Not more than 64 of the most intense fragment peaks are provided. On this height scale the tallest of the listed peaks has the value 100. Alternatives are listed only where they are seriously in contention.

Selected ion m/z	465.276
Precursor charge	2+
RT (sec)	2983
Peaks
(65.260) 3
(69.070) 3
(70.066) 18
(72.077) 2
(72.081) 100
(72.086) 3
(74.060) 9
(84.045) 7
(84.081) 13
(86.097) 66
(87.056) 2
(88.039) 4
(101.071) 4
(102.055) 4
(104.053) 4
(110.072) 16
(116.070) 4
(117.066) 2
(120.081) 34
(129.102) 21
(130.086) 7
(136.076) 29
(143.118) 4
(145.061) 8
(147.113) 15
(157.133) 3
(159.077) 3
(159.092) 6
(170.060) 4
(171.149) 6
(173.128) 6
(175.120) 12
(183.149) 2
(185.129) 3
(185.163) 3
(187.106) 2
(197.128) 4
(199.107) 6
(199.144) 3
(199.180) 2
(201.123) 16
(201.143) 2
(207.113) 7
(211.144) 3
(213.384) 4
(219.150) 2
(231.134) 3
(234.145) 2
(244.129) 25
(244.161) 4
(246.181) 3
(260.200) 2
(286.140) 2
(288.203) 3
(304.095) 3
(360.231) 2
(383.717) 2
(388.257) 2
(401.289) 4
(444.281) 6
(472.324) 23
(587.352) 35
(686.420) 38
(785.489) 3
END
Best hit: SGVVDALIR (99%)
Molecular formula: C40H72N12O13
Theoretical neutral mass: 928.5342 Da
Backbone bonds with an ion: 7 of 8
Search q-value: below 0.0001
Observed mass: 928.537 Da
Order taken from the database: S1-G2
Assigned peaks: 72.081 [Imm-V], 86.097 [Imm-L/I], 88.039 [Imm-D], 117.066 [a2], 145.061 [b2], 157.133 [int. AL-CO], 171.149 [int. VV-CO], 175.120 [y1], 185.129 [int. AL], 199.144 [int. VV], 244.129 [b3], 286.140 [int. VDA], 288.203 [y2], 401.289 [y3], 472.324 [y4], 587.352 [y5], 686.420 [y6], 785.489 [y7]

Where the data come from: Taxon: Maribacter sp. MAR_2009_72. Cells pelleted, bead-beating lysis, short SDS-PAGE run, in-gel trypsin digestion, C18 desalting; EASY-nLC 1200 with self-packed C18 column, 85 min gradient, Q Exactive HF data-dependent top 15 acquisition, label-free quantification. Recorded for this sample: strain: MAR_2009_72 (DSM 29384); material: cells; medium: HaHa_100V with 0.3 g/L casamino acids; treatment: galactose; dose: 2 g/L; time: harvest at OD600 0.25. Protein digestion was performed with trypsin. Setup: Q Exactive HF, HCD.